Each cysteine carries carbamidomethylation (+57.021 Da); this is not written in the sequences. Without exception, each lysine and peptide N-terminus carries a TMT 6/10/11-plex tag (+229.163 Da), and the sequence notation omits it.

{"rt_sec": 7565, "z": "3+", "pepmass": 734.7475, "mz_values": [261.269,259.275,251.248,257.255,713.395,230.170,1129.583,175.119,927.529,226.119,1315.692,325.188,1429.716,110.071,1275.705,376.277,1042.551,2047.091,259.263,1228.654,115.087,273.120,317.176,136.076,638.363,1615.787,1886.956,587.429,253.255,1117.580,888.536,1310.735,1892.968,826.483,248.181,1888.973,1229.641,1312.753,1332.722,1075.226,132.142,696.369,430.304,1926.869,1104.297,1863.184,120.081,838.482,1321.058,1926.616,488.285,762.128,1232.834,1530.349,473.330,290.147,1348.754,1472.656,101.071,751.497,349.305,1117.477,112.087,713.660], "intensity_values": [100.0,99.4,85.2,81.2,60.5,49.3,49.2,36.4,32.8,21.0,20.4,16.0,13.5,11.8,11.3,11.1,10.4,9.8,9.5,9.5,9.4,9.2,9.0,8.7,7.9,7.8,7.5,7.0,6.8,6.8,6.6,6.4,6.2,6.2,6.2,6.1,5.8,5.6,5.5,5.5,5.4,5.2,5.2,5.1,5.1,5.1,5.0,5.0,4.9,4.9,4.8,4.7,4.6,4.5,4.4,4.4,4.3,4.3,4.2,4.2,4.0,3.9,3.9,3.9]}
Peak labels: [(175.119, "y1 +R"), (290.147, "y2 +D"), (488.285, "y4 +VV"), (713.395, "y6 +PQ"), (826.483, "y7 +L"), (927.529, "y8 +T"), (1042.551, "y9 +D"), (1129.583, "y10 +S"), (1228.654, "y11 +V"), (1315.692, "y12 +S"), (1429.716, "y13 +N"), (1615.787, "y14 +W"), (587.429, "b1 +K"), (1275.705, "b7"), (638.363, "b7++"), (273.120, "y2-NH3"), (696.369, "y6-NH3"), (325.188, "internal PQV"), (101.071, "imm(Q)"), (112.087, "imm(R-NH3)"), (230.170, "tag ion")]
Sequences that fit:
1. KWNSVSDTLPQVVDR | 0.99
Formula: C92[13C]8H162N24[15N]2O29
Calculated mass: 2201.2210 Da
Precursor error: -0.2 ppm
Intensity explained: 37%
Cleavages seen: 12 of 14
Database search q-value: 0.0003
Protein's organism: Mytilus galloprovincialis

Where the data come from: Species: Mytilus galloprovincialis. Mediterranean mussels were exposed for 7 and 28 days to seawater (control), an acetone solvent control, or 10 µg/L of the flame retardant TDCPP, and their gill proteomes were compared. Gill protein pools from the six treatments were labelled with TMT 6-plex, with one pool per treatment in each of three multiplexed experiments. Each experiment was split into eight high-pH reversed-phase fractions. The digestion used trypsin. The mass spectrometer was LTQ Orbitrap Elite.